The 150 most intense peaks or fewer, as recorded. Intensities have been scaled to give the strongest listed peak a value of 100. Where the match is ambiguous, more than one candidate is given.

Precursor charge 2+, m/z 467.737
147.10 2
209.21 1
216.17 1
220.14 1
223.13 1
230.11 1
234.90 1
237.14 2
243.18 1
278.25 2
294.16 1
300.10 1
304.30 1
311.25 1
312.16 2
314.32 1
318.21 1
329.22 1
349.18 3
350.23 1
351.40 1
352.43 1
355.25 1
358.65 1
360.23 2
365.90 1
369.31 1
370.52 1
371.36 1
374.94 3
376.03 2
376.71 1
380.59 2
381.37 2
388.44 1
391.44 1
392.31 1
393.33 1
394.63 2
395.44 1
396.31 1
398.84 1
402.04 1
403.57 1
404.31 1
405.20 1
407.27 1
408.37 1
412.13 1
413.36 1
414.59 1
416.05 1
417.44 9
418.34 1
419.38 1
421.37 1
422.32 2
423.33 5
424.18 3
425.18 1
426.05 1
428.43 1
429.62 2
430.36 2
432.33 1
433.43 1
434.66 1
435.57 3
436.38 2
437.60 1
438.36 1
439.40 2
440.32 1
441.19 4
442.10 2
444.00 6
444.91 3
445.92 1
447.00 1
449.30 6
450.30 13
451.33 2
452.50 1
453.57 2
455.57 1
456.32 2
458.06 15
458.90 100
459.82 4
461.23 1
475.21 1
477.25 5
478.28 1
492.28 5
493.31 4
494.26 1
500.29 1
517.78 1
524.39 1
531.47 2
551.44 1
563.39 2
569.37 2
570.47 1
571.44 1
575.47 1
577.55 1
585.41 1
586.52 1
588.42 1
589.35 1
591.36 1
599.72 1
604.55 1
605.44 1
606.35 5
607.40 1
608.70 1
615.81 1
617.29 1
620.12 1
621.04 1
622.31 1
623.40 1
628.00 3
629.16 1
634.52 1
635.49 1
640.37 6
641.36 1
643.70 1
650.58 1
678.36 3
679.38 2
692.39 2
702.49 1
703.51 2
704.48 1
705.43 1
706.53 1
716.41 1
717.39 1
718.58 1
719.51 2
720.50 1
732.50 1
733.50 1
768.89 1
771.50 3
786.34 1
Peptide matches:
1. QSLEQAMK, probability 99%
Modifications: none
Monoisotopic mass: 933.4590 Da
Observed mass: 933.459 Da
Interpreted peaks: 147.10: y1, 278.25: y2, 349.18: y3, 477.25: y4, 606.35: y5, 441.19: b4-17, 640.37: b6-17, 458.90: prec-18^2+, 478.28: y4 iso1, 607.40: y5 iso1, 641.36: b6-17 iso1

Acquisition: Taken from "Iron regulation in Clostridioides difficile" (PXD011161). Organism: Clostridioides difficile 050-P50-2011. Recorded for this sample: material: cells (cytoplasmic proteome); genotype: wild type; treatment: low iron; dose: 0.2 µM iron; time: exponential growth phase; medium: Clostridium difficile minimal medium (CDMM). Digestion of the proteins employed trypsin. Fragmentation: CID; instrument: LTQ Orbitrap Elite. Low-resolution MS/MS; allow 0.5 m/z on fragment masses.